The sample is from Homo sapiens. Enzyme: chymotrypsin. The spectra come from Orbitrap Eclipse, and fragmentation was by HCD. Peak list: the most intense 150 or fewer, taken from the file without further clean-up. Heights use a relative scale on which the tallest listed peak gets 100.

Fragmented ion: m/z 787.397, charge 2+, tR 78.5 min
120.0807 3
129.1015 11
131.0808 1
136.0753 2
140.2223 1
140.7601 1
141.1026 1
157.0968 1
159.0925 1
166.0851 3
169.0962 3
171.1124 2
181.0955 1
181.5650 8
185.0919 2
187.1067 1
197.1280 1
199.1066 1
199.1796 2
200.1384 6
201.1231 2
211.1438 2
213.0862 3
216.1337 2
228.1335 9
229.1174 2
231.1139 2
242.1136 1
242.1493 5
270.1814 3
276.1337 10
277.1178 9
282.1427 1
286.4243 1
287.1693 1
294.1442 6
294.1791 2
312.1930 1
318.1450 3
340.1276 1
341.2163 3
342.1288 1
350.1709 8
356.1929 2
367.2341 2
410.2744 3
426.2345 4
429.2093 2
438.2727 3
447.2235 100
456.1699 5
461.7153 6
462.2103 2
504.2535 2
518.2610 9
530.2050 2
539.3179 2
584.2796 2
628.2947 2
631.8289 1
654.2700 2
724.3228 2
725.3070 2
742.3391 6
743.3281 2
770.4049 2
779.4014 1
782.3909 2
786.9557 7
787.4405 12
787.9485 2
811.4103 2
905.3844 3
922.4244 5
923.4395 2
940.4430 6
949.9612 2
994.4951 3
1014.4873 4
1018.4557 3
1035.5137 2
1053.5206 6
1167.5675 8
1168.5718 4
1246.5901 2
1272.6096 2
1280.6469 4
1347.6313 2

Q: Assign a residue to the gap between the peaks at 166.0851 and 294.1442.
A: The separation is 128.0591, consistent with glutamine (Q) at residue mass 128.0586.

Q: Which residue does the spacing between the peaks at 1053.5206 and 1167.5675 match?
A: The spacing comes out at 114.0469. That corresponds to asparagine (N), residue mass 114.0429.

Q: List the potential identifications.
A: {"ASKPDENPTINLQF": 0.98}

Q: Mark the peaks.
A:
y1 166.09
y2 294.14
b3 287.17
b6 628.29
b7 742.34
b9 940.44
b10 1053.52
b11 1167.57
b11(2+) 584.28
b12 1280.65
y2-H2O 276.13
y2-NH3 277.12
y4-NH3 504.25
b7-H2O 724.32
b7-NH3 725.31
b9-H2O 922.42
b9-H2O(2+) 461.72
b9-NH3(2+) 462.21
b10-H2O 1035.51
b10-H2O(2+) 518.26
b12-H2O(2+) 631.83
a2 131.08
internal-PTI-H2O 294.18
internal-PTI 312.19
internal-INL 341.22
internal-PDE 342.13
internal-NLQ 356.19
internal-NPTI 426.23
internal-PDEN 456.17
internal-PTINL 539.32
internal-PDENPT 654.27
imm F 120.08
b11 M+1 1168.57

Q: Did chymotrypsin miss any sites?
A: The sequence shows 1: after L12.